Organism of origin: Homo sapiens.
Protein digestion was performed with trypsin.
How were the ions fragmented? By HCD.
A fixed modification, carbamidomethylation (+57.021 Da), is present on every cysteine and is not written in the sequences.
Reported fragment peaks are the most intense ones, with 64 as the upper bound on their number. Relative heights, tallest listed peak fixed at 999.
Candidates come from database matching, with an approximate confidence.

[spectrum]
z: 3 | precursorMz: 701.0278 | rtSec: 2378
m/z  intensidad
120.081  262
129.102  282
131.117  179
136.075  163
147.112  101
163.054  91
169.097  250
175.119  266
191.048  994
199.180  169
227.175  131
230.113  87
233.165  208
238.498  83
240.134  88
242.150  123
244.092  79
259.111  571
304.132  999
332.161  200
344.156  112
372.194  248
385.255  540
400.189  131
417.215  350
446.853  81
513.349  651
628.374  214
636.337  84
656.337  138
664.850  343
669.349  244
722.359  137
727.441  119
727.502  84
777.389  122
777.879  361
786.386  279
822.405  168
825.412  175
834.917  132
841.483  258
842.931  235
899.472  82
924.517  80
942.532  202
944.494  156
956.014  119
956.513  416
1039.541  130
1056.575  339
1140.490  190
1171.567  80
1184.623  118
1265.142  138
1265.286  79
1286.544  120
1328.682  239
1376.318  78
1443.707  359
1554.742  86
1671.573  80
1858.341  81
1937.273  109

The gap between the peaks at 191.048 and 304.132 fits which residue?
The gap amounts to 113.084; the matching residue is leucine or isoleucine (L/I) at residue mass 113.084.

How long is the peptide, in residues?
It contains 18 residues.

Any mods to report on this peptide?
Yes. Mods: carbamylation on the N-terminus and oxidation on M1.

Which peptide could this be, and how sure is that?
(+43.01)-M(+15.99)ILIQDGSQNTNVDKPLR (0.99)

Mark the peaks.
304.132 = b2; 191.048 = b1; 513.349 = y4; 385.255 = y3; 777.879 = y14-NH3++; 1443.707 = y13; 417.215 = b3; 664.850 = y12++; 1056.575 = y9; 786.386 = y14++; 175.119 = y1; 841.483 = y7; 1328.682 = y12; 842.931 = y15++; 628.374 = y5; 942.532 = y8; 199.180 = internal IL-CO; 656.337 = y12-NH3++; 722.359 = y13++; 227.175 = internal IL; 1039.541 = y9-NH3; 242.150 = internal IQ; 777.389 = y14-H2O++; 727.441 = y6; 956.014 = y17++; 1184.623 = y10; 344.156 = internal QNT; 163.054 = a1; 240.134 = b2-CH4SO; 1554.742 = y14-NH3; 636.337 = y11++; 899.472 = y16++; 924.517 = y8-H2O; 244.092 = internal QD

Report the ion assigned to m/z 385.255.
Peak m/z 385.255 -> y3: the last 3 residues (PLR), charge 1+.

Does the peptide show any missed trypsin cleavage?
No, none.

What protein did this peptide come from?
Far upstream element-binding protein 2 (KHSRP, Q92945), residues 267 to 284.